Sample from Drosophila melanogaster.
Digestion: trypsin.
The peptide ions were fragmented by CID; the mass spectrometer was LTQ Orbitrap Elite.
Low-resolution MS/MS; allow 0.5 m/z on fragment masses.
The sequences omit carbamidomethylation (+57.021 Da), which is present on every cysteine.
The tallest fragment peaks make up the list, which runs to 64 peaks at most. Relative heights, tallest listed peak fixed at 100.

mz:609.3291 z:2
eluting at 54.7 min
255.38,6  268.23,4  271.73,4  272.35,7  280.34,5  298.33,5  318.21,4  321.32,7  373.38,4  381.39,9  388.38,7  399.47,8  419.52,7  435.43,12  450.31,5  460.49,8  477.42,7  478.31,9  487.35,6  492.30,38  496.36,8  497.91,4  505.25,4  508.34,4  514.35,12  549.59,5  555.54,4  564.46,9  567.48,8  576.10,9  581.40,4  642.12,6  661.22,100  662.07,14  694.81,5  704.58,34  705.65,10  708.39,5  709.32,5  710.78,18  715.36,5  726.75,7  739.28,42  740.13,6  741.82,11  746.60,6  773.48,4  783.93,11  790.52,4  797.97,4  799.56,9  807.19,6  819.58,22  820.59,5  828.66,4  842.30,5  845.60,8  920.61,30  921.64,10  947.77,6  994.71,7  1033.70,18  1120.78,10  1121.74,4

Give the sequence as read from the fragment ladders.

From precursor m/z 609.3291 and charge 2+, the neutral mass comes to 1216.644 Da.

The y ladder begins at 19.018 (water plus a proton) and is read from the C-terminus:
y2 272.35: +253.33 = a gap consistent with P + R
y3 435.43: +163.08 = Y
y4 492.30: +56.87 = G
y6 704.58: +212.28 = a gap consistent with D + P, or L/I + V
y7 819.58: +115.00 = D
y8 920.61: +101.03 = T
y9 1033.70: +113.09 = L/I
y10 1120.78: +87.08 = S
Difference between MH+ and the last y ion: 96.87 = P

b series, reading in from the N-terminus, initial value a proton (1.007):
b ion 298.33: +297.32 = a gap consistent with C(+57.02) + H
b ion 399.47: +101.14 = T
b ion 514.35: +114.88 = D

These steps get as far as PSLTD(212.28 Da)GY(253.33 Da), leaving the gaps open. L is written for L/I.

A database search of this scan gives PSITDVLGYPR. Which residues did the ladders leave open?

212.28 Da is VL, whose residues add up to 212.152.
253.33 Da is PR, whose residues add up to 253.154.
Its calculated mass is 1216.645 Da, and the precursor gives 1216.644.

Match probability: 0.99
Assigned peaks: 272.35 y(2)+ | 435.43 y(3)+ | 492.30 y(4)+ | 704.58 y(6)+ | 819.58 y(7)+ | 920.61 y(8)+ | 1033.70 y(9)+ | 1120.78 y(10)+ | 298.33 b(3)+ | 399.47 b(4)+ | 514.35 b(5)+ | 280.34 b(3)-H2O+ | 381.39 b(4)-H2O+ | 496.36 b(5)-H2O+ | 705.65 y(6)+ iso1 | 820.59 y(7)+ iso1 | 921.64 y(8)+ iso1 | 1121.74 y(10)+ iso1